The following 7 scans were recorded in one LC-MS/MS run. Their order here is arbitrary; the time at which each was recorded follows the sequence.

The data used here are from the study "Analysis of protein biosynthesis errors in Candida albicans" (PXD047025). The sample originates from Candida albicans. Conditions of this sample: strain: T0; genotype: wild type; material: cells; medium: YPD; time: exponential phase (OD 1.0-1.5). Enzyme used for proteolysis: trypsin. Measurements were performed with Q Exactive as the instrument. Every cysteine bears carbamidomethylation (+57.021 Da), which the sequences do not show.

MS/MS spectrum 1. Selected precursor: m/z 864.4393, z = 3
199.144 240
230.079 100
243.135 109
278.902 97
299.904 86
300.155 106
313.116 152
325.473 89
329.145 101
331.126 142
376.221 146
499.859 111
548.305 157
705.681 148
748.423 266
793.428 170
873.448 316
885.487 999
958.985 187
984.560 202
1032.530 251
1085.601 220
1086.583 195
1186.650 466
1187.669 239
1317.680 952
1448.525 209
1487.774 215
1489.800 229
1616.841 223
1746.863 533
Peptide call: VVNDTFGIEEGLMTTVHSITATQK
Est. probability: 99%
Runners-up: nothing close
Interpreted peaks:
| m/z | ion |
|---|---|
| 885.487 | y(8) |
| 1317.680 | y(12) |
| 1186.650 | y(11) |
| 873.448 | y(16)++ |
| 748.423 | y(7) |
| 199.144 | b(2) |
| 1616.841 | y(15) |
| 1085.601 | y(10) |
| 1487.774 | y(14) |
| 984.560 | y(9) |
| 548.305 | y(5) |
| 313.116 | int. NDT-H2O |
| 376.221 | y(3) |
| 331.126 | int. NDT |
| 243.135 | int. IE |
| 300.155 | int. GIE |
| 329.145 | int. VND |
| 230.079 | int. ND |
Elution time: 79.1 minutes

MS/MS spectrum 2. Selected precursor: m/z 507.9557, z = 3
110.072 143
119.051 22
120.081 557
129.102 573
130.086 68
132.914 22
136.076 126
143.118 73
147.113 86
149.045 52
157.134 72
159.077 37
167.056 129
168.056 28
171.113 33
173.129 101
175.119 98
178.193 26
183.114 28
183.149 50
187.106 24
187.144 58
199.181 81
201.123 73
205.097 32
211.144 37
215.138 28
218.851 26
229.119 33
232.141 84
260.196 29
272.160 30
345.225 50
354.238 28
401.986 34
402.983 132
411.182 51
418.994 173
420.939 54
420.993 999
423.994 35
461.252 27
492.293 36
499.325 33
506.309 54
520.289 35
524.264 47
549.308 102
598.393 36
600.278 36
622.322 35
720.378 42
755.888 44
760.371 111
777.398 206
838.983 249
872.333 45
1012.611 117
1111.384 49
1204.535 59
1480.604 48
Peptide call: VKSIAVFGGNGFLGR
Est. probability: 99%
Runners-up: nothing close
Interpreted peaks:
| m/z | ion |
|---|---|
| 120.081 | immonium F |
| 777.398 | y(8) |
| 760.371 | y(8)-NH3 |
| 549.308 | y(5) |
| 175.119 | y(1) |
| 232.141 | y(2) |
| 345.225 | y(3) |
| 720.378 | y(7) |
| 211.144 | b(2)-NH3 |
| 492.293 | y(4) |
| 598.393 | b(6) |
| 499.325 | b(5) |
| 272.160 | int. SIA |
Elution time: 53.0 minutes

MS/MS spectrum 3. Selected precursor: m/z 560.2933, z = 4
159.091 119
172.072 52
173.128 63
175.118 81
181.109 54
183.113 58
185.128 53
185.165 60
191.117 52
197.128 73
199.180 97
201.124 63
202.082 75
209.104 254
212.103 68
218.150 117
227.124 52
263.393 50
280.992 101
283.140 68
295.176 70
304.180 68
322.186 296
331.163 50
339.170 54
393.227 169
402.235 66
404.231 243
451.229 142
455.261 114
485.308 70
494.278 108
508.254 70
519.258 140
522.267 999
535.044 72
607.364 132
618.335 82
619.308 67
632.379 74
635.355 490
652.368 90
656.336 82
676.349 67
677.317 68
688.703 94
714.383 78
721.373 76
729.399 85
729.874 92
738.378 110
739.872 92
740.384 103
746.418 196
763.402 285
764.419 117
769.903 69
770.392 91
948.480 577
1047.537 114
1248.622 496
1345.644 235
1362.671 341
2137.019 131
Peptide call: AHLAEIQINGGSVSDKVDWAK
Est. probability: 99%
Runners-up: nothing close
Interpreted peaks:
| m/z | ion |
|---|---|
| 522.267 | b(5) |
| 948.480 | y(8) |
| 1248.622 | y(12) |
| 635.355 | b(6) |
| 1362.671 | y(13) |
| 322.186 | b(3) |
| 763.402 | b(7) |
| 209.104 | b(2) |
| 404.231 | y(3) |
| 1345.644 | y(13)-NH3 |
| 746.418 | y(6) |
| 393.227 | b(4) |
| 451.229 | int. HLAE |
| 519.258 | y(4) |
| 159.091 | immonium W |
| 218.150 | y(2) |
| 1047.537 | b(10) |
| 738.378 | y(14)++ |
| 729.874 | y(14)-NH3++ |
| 729.399 | y(6)-NH3 |
| 618.335 | y(5) |
| 202.082 | int. GGS |
| 304.180 | b(3)-H2O |
| 201.124 | y(2)-NH3 |
| 181.109 | a(2) |
| 185.128 | int. LA |
| 172.072 | int. NG |
| 331.163 | int. SDK |
Elution time: 48.1 minutes

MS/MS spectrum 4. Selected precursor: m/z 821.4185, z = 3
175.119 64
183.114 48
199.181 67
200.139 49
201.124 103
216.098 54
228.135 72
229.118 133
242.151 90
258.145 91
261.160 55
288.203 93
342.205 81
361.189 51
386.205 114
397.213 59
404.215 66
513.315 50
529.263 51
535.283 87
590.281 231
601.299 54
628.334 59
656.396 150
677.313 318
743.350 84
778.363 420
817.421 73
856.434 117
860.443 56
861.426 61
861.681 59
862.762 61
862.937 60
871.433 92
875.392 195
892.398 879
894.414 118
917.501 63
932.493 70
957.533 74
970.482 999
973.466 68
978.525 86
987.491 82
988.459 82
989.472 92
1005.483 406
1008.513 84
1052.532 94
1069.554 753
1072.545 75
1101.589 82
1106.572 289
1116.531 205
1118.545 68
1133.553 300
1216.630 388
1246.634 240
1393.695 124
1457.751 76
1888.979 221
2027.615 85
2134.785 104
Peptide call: VKVEGDDINVFLQINTSGEEQK
Est. probability: 99%
Runners-up: nothing close
Interpreted peaks:
| m/z | ion |
|---|---|
| 970.482 | b(9) |
| 892.398 | y(8) |
| 1069.554 | b(10) |
| 778.363 | y(7) |
| 1005.483 | y(9) |
| 1216.630 | b(11) |
| 677.313 | y(6) |
| 1133.553 | y(10) |
| 1246.634 | y(11) |
| 590.281 | y(5) |
| 1116.531 | y(10)-NH3 |
| 229.118 | int. VE |
| 1393.695 | y(12) |
| 856.434 | b(8) |
| 386.205 | y(3)-H2O |
| 201.124 | int. VE-CO |
| 1052.532 | b(10)-NH3 |
| 258.145 | y(2)-NH3 |
| 242.151 | int. LQ |
| 535.283 | b(10)++ |
| 743.350 | b(7) |
| 987.491 | y(9)-H2O |
| 988.459 | y(9)-NH3 |
| 1457.751 | b(13) |
| 228.135 | int. IN |
| 404.215 | y(3) |
| 628.334 | b(6) |
| 860.443 | y(15)++ |
| 261.160 | int. FL |
| 216.098 | int. NT |
| 361.189 | int. NVF |
| 200.139 | int. IN-CO |
Elution time: 62.9 minutes

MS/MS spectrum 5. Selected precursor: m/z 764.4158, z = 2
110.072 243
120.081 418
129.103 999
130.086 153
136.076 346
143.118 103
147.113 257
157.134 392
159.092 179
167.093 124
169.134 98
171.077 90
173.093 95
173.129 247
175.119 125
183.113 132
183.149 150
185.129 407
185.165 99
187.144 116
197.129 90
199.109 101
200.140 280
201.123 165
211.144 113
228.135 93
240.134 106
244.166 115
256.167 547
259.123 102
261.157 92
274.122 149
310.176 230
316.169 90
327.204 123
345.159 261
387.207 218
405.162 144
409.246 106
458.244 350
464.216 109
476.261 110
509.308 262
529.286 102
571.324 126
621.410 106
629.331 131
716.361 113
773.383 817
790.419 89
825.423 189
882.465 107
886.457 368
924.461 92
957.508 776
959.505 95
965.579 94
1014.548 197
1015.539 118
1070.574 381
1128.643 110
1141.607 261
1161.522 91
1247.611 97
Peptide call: AIAMAIAIGSGYVYK
Est. probability: 99%
Runners-up: nothing close
Interpreted peaks:
| m/z | ion |
|---|---|
| 129.103 | y(1)-H2O |
| 773.383 | y(7) |
| 957.508 | y(9) |
| 256.167 | b(3) |
| 185.129 | b(2) |
| 157.134 | a(2) |
| 1070.574 | y(10) |
| 886.457 | y(8) |
| 458.244 | b(5) |
| 136.076 | immonium Y |
| 147.113 | y(1) |
| 310.176 | y(2) |
| 387.207 | b(4) |
| 130.086 | y(1)-NH3 |
| 274.122 | int. AMA |
| 629.331 | y(5) |
| 571.324 | b(6) |
| 716.361 | y(6) |
| 409.246 | y(3) |
| 316.169 | int. IAM |
Elution time: 65.3 minutes

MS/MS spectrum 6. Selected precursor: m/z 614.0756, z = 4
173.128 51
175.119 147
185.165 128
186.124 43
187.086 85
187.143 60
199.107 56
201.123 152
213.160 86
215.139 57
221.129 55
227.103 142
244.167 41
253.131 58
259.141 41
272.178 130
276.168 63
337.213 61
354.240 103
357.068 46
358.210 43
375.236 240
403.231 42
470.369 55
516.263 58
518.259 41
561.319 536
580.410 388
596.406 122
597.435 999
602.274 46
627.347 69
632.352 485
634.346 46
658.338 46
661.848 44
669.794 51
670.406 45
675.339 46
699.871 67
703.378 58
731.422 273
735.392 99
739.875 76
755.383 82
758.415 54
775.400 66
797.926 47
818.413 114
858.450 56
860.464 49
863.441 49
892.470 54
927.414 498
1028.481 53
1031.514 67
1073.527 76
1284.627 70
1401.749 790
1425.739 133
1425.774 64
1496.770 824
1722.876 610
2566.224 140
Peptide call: VLEKEKDHIEGFAPEVAWVTR
Est. probability: 99%
Runners-up: nothing close
Interpreted peaks:
| m/z | ion |
|---|---|
| 1496.770 | b(13) |
| 1722.876 | b(15) |
| 561.319 | y(4) |
| 632.352 | y(5) |
| 731.422 | y(6) |
| 375.236 | y(3) |
| 201.123 | int. VT |
| 175.119 | y(1) |
| 227.103 | int. PE |
| 1425.739 | b(12) |
| 185.165 | a(2) |
| 213.160 | b(2) |
| 1031.514 | b(18)-NH3++ |
| 276.168 | y(2) |
| 199.107 | int. PE-CO |
| 173.128 | int. VT-CO |
| 860.464 | y(7) |
| 358.210 | y(3)-NH3 |
| 259.141 | y(2)-NH3 |
Elution time: 55.1 minutes

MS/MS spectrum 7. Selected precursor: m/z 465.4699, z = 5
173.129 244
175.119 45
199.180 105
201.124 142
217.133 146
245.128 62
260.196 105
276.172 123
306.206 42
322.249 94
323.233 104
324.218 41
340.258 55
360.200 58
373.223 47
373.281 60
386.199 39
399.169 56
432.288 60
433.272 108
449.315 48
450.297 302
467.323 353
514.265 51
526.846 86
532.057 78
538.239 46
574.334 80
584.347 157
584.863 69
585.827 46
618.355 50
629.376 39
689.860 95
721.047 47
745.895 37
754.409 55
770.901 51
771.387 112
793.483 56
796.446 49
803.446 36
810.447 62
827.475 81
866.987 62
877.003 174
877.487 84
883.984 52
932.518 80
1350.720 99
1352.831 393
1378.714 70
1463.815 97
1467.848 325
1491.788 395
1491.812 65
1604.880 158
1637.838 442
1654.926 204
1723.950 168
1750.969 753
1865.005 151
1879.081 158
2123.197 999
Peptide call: LSPFKPWDGKDAERLPILIK
Est. probability: 99%
Runners-up: nothing close
Interpreted peaks:
| m/z | ion |
|---|---|
| 2123.197 | y(18) |
| 1750.969 | y(15) |
| 1352.831 | y(12) |
| 1467.848 | y(13) |
| 173.129 | a(2) |
| 1879.081 | y(16) |
| 584.347 | y(10)++ |
| 217.133 | int. PF-CO |
| 201.124 | b(2) |
| 276.172 | int. FK |
| 771.387 | int. PFKPWD |
| 260.196 | y(2) |
| 526.846 | y(9)++ |
| 827.475 | y(14)++ |
| 866.987 | y(15)-H2O++ |
| 245.128 | int. PF |
| 373.281 | y(3) |
| 399.169 | int. PWD |
| 340.258 | int. ILI |
| 373.223 | int. PFK |
Elution time: 61.1 minutes